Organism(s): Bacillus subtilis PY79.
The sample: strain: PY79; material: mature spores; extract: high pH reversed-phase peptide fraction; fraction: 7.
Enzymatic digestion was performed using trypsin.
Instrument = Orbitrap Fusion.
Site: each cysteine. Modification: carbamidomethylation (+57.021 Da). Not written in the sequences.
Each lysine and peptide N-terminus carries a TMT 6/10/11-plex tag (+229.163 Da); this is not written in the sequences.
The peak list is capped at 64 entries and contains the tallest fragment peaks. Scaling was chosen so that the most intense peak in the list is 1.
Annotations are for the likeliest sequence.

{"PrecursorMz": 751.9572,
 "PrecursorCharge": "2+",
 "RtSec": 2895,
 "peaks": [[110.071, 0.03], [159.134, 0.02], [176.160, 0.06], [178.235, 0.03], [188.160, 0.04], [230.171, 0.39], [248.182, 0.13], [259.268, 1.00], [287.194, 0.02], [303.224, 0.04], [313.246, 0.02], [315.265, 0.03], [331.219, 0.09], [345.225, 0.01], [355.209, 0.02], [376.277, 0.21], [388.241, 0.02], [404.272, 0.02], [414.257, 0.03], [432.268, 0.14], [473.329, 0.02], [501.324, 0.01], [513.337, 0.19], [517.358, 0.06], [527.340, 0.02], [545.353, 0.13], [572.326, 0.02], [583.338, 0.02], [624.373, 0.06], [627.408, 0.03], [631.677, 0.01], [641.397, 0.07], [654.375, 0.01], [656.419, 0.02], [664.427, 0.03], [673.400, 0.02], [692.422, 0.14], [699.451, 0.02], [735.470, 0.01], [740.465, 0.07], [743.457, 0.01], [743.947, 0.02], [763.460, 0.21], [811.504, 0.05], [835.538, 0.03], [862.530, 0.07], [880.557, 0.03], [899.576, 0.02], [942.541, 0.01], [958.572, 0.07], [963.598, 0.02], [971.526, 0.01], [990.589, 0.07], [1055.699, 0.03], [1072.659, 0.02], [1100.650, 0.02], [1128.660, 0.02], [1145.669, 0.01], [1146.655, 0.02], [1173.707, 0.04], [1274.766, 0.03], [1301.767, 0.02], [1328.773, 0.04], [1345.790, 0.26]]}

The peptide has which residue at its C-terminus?
Lysine (K).

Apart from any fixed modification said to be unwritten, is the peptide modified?
No reportable modification.

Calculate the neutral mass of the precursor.
First m/z − 1.00728, then × 2: 1501.900 Da.

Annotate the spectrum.
ion	m/z
y1 +K	376.277
y2 +H	513.337
y3 +Q	641.397
y4 +V	740.465
y5 +A	811.504
y6 +F	958.572
b1 +T	331.219
b2 +T	432.268
b3 +I	545.353
b4 +F	692.422
b5 +A	763.460
b6 +V	862.530
b7 +Q	990.589
y3-NH3	624.373
b2-H2O	414.257
b3-H2O	527.340
a1	303.224
a2	404.272
a3	517.358
a4	664.427
a5	735.470
prec-NH3²⁺	743.457
imm H	110.071
cleaved tag	230.171

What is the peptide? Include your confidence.
TTIFAVQHK
How sure: near certain, 99%

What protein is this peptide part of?
ATP-dependent protease subunit ClpQ (clpQ, P39070), residues 7 to 15.

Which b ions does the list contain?
b1, b2, b3, b4, b5, b6 and b7.

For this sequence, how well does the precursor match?
That is an error of -1.6 ppm, since the calculated m/z is 751.9584.